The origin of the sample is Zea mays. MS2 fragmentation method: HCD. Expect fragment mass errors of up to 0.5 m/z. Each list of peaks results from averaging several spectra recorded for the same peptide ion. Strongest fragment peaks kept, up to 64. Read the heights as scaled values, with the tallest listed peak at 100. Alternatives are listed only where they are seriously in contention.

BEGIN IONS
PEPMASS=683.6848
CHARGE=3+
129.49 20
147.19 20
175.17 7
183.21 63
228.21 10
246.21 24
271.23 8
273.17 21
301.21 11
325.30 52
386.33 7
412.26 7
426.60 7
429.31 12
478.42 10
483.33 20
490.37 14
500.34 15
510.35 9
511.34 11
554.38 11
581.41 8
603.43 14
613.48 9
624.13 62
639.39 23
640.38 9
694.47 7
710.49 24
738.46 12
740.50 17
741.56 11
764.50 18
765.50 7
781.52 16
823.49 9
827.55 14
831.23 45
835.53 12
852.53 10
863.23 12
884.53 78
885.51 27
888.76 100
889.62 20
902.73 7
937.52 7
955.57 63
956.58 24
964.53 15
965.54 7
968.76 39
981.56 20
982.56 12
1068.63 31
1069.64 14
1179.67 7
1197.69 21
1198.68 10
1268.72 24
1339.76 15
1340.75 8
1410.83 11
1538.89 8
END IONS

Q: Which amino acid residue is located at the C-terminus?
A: Lysine, i.e. K.

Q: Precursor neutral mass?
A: Neutral mass: 2048.033 Da; formula: (m/z − 1.00728) × 3.

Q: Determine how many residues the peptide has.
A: 20 residues.

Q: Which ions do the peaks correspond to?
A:
* 147.19 = y1 +K
* 246.21 = y2 +V
* 490.37 = y4 +DE
* 603.43 = y5 +L
* 740.50 = y6 +H
* 827.55 = y7 +S
* 884.53 = y8 +G
* 955.57 = y9 +A
* 478.42 = y9^2
* 1068.63 = y10 +L
* 1197.69 = y11 +E
* 1268.72 = y12 +A
* 1339.76 = y13 +A
* 1410.83 = y14 +A
* 1538.89 = y16 +GA
* 863.23 = y17^2 +W
* 325.30 = b3 +PLN
* 511.34 = b4 +W
* 639.39 = b6 +GA
* 710.49 = b7 +A
* 781.52 = b8 +A
* 852.53 = b9 +A
* 981.56 = b10 +E
* 902.73 = b18^2
* 228.21 = y2-H2O
* 937.52 = y9-H2O
* 1179.67 = y11-H2O
* 764.50 = b8-NH3
* 835.53 = b9-NH3
* 964.53 = b10-NH3
* 183.21 = a2
* 483.33 = a4
* 640.38 = b6 iso1
* 765.50 = b8-NH3 iso1
* 885.51 = y8 iso1
* 956.58 = y9 iso1
* 965.54 = b10-NH3 iso1
* 982.56 = b10 iso1
* 1069.64 = y10 iso1
* 1198.68 = y11 iso1
* 1340.75 = y13 iso1

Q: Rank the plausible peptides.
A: PLNWGAAAAELAGSHLDEVK, 99%